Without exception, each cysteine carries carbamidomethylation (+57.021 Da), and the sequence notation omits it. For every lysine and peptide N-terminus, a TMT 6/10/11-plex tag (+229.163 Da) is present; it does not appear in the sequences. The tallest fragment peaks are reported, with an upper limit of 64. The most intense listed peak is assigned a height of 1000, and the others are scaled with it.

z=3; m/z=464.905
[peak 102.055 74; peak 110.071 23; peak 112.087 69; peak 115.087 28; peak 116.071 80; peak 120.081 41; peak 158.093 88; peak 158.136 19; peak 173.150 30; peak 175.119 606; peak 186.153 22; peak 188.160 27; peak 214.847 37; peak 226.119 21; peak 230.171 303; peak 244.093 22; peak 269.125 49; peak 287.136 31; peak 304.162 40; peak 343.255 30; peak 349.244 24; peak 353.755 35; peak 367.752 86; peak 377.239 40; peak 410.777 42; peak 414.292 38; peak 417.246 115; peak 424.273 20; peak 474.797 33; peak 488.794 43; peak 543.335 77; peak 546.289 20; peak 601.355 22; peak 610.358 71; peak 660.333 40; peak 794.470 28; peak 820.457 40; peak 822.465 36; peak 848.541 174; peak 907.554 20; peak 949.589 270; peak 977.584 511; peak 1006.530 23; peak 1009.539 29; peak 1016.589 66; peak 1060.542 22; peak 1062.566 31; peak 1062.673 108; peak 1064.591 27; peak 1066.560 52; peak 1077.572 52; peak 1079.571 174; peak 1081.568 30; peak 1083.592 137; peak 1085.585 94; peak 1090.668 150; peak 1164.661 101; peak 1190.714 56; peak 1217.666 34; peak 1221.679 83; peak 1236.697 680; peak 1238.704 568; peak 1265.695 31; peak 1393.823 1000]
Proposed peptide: IAEVDCTAER
P(correct): 0.90
Competing matches: -
Mods: only the fixed ones
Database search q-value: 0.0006
Taxon: Homo sapiens
Order taken from the database: V4-A8
Matched peaks:
[peak 102.055 74 <E immonium>; peak 110.071 23 <?>; peak 112.087 69 <R-NH3 immonium>; peak 115.087 28 <?>; peak 116.071 80 <?>; peak 120.081 41 <?>; peak 158.093 88 <y1-NH3>; peak 158.136 19 <?>; peak 173.150 30 <?>; peak 175.119 606 <y1>; peak 186.153 22 <?>; peak 188.160 27 <?>; peak 214.847 37 <?>; peak 226.119 21 <?>; peak 230.171 303 <intact tag>; peak 244.093 22 <?>; peak 269.125 49 <?>; peak 287.136 31 <y2-NH3>; peak 304.162 40 <y2>; peak 343.255 30 <b1>; peak 349.244 24 <?>; peak 353.755 35 <?>; peak 367.752 86 <?>; peak 377.239 40 <?>; peak 410.777 42 <?>; peak 414.292 38 <b2>; peak 417.246 115 <?>; peak 424.273 20 <?>; peak 474.797 33 <?>; peak 488.794 43 <?>; peak 543.335 77 <b3>; peak 546.289 20 <?>; peak 601.355 22 <?>; peak 610.358 71 <?>; peak 660.333 40 <?>; peak 794.470 28 <?>; peak 820.457 40 <?>; peak 822.465 36 <?>; peak 848.541 174 <?>; peak 907.554 20 <?>; peak 949.589 270 <?>; peak 977.584 511 <?>; peak 1006.530 23 <?>; peak 1009.539 29 <?>; peak 1016.589 66 <?>; peak 1060.542 22 <?>; peak 1062.566 31 <?>; peak 1062.673 108 <?>; peak 1064.591 27 <?>; peak 1066.560 52 <?>; peak 1077.572 52 <?>; peak 1079.571 174 <?>; peak 1081.568 30 <?>; peak 1083.592 137 <?>; peak 1085.585 94 <?>; peak 1090.668 150 <?>; peak 1164.661 101 <?>; peak 1190.714 56 <?>; peak 1217.666 34 <?>; peak 1221.679 83 <?>; peak 1236.697 680 <?>; peak 1238.704 568 <?>; peak 1265.695 31 <?>; peak 1393.823 1000 <?>]

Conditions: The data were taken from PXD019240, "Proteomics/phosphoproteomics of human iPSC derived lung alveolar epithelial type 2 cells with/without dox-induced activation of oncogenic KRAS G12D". The sample was prepared from Homo sapiens. The enzyme used for digestion was trypsin. The mass spectrometer was Q Exactive HF-X. Peaks come from MaxQuant's processed lists, in which most multiply charged fragments are given as 1+.